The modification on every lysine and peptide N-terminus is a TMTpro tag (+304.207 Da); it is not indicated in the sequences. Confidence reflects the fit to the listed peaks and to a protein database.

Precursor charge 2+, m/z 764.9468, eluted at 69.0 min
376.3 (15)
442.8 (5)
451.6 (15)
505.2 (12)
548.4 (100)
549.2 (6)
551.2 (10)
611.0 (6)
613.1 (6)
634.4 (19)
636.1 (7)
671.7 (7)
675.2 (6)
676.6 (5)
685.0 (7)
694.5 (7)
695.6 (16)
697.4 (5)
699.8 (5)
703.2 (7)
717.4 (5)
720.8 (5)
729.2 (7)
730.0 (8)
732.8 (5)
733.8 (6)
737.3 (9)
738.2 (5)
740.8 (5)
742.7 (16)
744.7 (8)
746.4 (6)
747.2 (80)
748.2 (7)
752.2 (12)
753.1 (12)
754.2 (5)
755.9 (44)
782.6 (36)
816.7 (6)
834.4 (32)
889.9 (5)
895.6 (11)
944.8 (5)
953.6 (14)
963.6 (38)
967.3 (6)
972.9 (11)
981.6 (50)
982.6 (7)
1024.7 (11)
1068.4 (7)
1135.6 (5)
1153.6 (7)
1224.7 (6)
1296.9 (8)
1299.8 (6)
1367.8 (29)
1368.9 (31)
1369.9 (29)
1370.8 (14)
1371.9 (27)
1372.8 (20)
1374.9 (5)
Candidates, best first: {"AEELSFPK": "99%"}
Formula: C58[13C]14H115N11[15N]4O20 | Precursor error: -0.2 ppm | Backbone bonds with an ion: 6 of 7 | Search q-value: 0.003
Peak annotations:
548.4,y2
695.6,y3
782.6,y4
895.6,y5
1024.7,y6
1153.6,y7
376.3,b1
505.2,b2
634.4,b3
834.4,b5
981.6,b6
1135.6,y7-H2O
963.6,b6-H2O
755.9,precursor-H2O^2
549.2,y2 iso1
982.6,b6 iso1

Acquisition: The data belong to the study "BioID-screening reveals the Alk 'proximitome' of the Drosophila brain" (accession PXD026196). Sample: Drosophila melanogaster. The proteins had been digested by trypsin. Data were collected with CID fragmentation on Orbitrap Fusion Lumos. Fragment tolerance: 0.5 m/z.